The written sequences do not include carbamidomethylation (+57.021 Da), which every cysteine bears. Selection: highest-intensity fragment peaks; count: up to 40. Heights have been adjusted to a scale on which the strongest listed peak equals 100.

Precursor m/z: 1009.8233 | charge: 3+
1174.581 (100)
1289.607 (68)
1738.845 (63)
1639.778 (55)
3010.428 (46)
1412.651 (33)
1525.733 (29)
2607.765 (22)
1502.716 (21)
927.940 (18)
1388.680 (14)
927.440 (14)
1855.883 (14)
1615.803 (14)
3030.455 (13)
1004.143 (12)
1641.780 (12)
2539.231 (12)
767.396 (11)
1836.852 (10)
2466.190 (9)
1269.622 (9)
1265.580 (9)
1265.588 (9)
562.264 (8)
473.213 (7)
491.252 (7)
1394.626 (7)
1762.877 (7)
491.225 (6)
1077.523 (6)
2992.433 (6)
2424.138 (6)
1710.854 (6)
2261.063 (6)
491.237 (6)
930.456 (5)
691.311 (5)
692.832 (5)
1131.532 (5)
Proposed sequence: AANSFAEDKPAYFLNVDPFYYIQTDK
Confidence: 0.99
PTMs: none
Chemical formula: C142H199N31O43
Monoisotopic mass: 3026.4338 Da
Error: +4.7 ppm
Intensity explained: 78%
Bonds covered: 14 of 25
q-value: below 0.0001
Measured neutral mass: 3026.448 Da
Assignments:
1174.581 (100) [y9]
1289.607 (68) [y10]
1738.845 (63) [b16]
1639.778 (55) [b15]
3010.428 (46) [unknown]
1412.651 (33) [b13]
1525.733 (29) [b14]
2607.765 (22) [unknown]
1502.716 (21) [y12]
927.940 (18) [b17++ iso1]
1388.680 (14) [y11]
927.440 (14) [b17++]
1855.883 (14) [unknown]
1615.803 (14) [y13]
3030.455 (13) [unknown]
1004.143 (12) [prec-NH3+++]
1641.780 (12) [unknown]
2539.231 (12) [unknown]
767.396 (11) [y6]
1836.852 (10) [b17-NH3]
2466.190 (9) [y20]
1269.622 (9) [unknown]
1265.580 (9) [b12]
1265.588 (9) [unknown]
562.264 (8) [b6]
473.213 (7) [b5-H2O]
491.252 (7) [y4]
1394.626 (7) [b13-H2O]
1762.877 (7) [y14]
491.225 (6) [b5]
1077.523 (6) [y8]
2992.433 (6) [unknown]
2424.138 (6) [b21]
1710.854 (6) [a16]
2261.063 (6) [b20]
491.237 (6) [unknown]
930.456 (5) [y7]
691.311 (5) [b7]
692.832 (5) [unknown]
1131.532 (5) [unknown]

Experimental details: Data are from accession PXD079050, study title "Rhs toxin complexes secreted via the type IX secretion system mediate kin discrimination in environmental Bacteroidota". organism=Chryseobacterium nematophagum. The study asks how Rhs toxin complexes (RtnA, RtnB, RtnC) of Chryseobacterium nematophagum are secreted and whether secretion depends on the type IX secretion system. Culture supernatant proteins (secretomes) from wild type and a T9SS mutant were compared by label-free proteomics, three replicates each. Experimental condition: material: culture supernatant (secreted proteins); time: overnight culture; extract: TCA precipitation. The proteins underwent trypsin digestion. Spectrometer: timsTOF HT.